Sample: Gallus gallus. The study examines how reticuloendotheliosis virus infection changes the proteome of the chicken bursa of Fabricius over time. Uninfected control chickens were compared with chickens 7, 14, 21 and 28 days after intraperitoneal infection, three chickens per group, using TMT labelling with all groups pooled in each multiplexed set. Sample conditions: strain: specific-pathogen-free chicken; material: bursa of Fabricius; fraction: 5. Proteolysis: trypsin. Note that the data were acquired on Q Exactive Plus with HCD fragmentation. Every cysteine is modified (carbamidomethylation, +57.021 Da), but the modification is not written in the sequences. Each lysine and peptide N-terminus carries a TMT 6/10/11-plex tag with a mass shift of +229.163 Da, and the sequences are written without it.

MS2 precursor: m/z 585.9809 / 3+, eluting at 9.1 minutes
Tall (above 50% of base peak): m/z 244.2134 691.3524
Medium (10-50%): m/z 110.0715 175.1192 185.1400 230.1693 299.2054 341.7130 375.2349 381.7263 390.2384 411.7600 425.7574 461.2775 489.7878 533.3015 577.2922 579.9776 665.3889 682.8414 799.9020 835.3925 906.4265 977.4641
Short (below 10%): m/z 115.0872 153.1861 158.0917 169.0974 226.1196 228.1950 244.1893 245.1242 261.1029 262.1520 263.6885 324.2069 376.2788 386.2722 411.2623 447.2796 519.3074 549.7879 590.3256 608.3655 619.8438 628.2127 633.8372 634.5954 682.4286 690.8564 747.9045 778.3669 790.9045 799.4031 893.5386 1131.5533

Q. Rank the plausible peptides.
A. RPAAGPAAGSNSDLSR
Confidence: firm

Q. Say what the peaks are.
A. [(691.3524, "b13 2+"), (375.2349, "y3"), (835.3925, "y8"), (425.7574, "b7 2+"), (665.3889, "b5-NH3"), (175.1192, "y1"), (906.4265, "y9"), (390.2384, "b6 2+"), (579.9776, "p-H2O 3+"), (230.1693, "cleaved tag"), (461.2775, "b8 2+"), (682.8414, "b13-NH3 2+"), (489.7878, "b9 2+"), (341.7130, "b5 2+"), (577.2922, "y5"), (977.4641, "y10"), (381.7263, "b6-NH3 2+"), (533.3015, "b10 2+"), (747.9045, "b14 2+"), (778.3669, "y7"), (590.3256, "b11 2+"), (245.1242, "y2-NH3"), (262.1520, "y2"), (682.4286, "b5"), (386.2722, "b1"), (608.3655, "b4-NH3"), (226.1196, "int. AGP"), (1131.5533, "y12"), (158.0917, "y1-NH3"), (169.0974, "int. PA"), (633.8372, "b12 2+")]

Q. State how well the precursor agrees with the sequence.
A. Calculated m/z: 585.9815; error: -1.0 ppm.

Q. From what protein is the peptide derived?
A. FCH and mu domain containing endocytic adaptor 1 (LOC101748987, A0A8V1AH28), residues 681 to 696.

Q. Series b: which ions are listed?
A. b1, b5, b6, b7, b8, b9, b10, b11, b12, b13 and b14.

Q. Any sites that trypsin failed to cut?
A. None present.